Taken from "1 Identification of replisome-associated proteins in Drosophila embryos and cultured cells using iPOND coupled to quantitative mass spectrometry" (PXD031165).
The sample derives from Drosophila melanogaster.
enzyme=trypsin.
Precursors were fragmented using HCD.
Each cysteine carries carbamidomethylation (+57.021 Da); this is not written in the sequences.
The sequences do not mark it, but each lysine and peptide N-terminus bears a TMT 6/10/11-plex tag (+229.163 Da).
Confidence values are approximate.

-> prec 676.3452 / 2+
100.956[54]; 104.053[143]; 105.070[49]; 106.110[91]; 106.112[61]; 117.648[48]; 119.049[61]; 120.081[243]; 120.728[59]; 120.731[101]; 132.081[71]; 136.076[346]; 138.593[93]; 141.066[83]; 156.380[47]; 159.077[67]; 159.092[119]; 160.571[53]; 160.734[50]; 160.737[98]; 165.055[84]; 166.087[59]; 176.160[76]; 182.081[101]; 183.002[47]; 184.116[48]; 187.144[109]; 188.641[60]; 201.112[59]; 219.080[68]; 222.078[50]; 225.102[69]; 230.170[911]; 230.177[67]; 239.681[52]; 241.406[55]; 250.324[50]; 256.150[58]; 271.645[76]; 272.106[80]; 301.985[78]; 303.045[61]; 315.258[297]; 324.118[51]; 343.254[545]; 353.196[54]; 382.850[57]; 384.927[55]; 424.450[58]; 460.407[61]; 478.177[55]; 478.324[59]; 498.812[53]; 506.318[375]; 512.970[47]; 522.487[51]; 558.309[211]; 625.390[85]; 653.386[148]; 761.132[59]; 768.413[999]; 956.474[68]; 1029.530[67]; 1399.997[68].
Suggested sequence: LYFDMGTLY
Confidence: 98%
Modified residues: only the fixed ones
Theoretical neutral mass: 1350.6733 Da
Intensity explained: 57%
Peptide ends: one end was not made by the enzyme
Order not fixed by the main ion series: M5-G6, T7-L8
Peak labels:
  104.05 imm. M
  120.08 imm. F
  136.08 imm. Y
  141.07 int. GT-18
  159.08 int. GT
  182.08 y1
  230.17 intact tag
  315.26 a1
  343.25 b1
  478.32 a2
  506.32 b2
  625.39 a3
  653.39 b3
  768.41 b4
  956.47 b6